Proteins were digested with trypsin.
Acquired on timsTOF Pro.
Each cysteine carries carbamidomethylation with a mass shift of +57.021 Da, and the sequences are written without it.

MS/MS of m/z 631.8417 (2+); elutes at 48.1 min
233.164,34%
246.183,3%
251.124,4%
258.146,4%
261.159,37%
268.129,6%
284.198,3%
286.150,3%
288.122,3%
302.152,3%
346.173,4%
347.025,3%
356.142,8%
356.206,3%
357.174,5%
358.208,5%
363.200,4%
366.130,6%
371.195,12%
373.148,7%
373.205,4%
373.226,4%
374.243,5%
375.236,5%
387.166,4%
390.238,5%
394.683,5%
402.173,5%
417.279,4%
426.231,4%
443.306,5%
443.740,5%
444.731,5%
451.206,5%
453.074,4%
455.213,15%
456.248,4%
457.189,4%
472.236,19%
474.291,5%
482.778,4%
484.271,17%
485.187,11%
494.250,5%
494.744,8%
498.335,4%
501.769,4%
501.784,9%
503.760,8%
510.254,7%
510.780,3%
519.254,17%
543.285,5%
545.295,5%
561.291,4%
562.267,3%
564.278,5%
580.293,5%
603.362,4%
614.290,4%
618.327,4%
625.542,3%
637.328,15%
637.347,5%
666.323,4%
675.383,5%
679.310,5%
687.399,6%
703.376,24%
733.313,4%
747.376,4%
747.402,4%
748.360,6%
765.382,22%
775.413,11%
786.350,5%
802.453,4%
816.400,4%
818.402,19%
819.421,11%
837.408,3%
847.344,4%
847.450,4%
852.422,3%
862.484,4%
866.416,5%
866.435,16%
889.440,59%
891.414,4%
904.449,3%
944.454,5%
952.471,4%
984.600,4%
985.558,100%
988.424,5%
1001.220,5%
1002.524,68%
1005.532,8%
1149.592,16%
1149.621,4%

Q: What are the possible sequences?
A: IFIADALGWEK - 0.99

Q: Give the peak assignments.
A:
233.164  a(2)
258.146  y(2)-H2O
261.159  b(2)
357.174  internal DALG
373.148  internal GWE
374.243  b(3)
501.769  y(9)++
519.254  y(4)
703.376  y(6)
818.402  y(7)
889.440  y(8)
1002.524  y(9)
1149.592  y(10)

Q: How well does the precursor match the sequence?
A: Calculated m/z: 631.8426; error: -1.4 ppm.

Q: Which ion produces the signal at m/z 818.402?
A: For m/z 818.402, the assignment is y(7): the last 7 residues (DALGWEK), charge 1+.

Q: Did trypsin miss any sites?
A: Zero missed sites.